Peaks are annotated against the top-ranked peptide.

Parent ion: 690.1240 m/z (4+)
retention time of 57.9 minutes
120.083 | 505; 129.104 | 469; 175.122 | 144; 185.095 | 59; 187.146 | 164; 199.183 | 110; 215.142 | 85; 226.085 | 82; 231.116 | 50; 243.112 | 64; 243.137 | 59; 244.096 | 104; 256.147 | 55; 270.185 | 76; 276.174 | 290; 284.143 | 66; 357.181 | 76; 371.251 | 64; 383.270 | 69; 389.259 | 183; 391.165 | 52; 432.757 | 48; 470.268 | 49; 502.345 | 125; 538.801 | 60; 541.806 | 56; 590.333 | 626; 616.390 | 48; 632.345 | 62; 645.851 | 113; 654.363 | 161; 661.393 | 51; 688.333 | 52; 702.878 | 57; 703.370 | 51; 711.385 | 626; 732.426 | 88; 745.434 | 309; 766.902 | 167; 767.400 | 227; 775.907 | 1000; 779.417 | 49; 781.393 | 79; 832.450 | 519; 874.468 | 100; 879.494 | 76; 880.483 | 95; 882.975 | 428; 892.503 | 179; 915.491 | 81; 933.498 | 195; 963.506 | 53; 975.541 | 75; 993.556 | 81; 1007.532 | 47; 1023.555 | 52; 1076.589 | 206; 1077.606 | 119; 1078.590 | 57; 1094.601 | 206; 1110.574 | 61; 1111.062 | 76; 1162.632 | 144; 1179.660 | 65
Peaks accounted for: 120.083 immonium F | 175.122 y1 | 187.146 int TI-CO | 215.142 int TI | 226.085 int EN-H2O | 243.112 int NQ | 243.137 int IE | 244.096 int EN | 256.147 int PW-CO | 276.174 b2 | 284.143 int PW | 357.181 int IEN | 371.251 b3-H2O | 389.259 b3 | 391.165 int GGEF | 502.345 b4 | 538.801 b10-H2O++ | 541.806 y8++ | 590.333 y9++ | 616.390 b6 | 645.851 y10-NH3++ | 654.363 y10++ | 661.393 y5-NH3 | 702.878 y11-NH3++ | 711.385 y11++ | 732.426 y6-NH3 | 745.434 b7 | 766.902 y12-H2O++ | 767.400 y12-NH3++ | 775.907 y12++ | 832.450 y13++ | 874.468 y14-NH3++ | 879.494 y7-NH3 | 882.975 y14++ | 892.503 b8 | 933.498 y15++ | 975.541 b9-H2O | 993.556 b9 | 1076.589 b10-H2O | 1094.601 b10 | 1162.632 y9-NH3 | 1179.660 y9
Best hit: FKIIGGEFTTIENQPWFAAIYRR
Posterior probability: 0.98
Molecular formula: C131H193N33O33 | Error: +8.3 ppm | Bonds covered: 14 of 22 | Organism: Homo sapiens | Residues the ladder does not order: F1-K2, W16-R22

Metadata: Sample from Homo sapiens. Proteolytic enzyme: trypsin. The peptide ions were fragmented by HCD.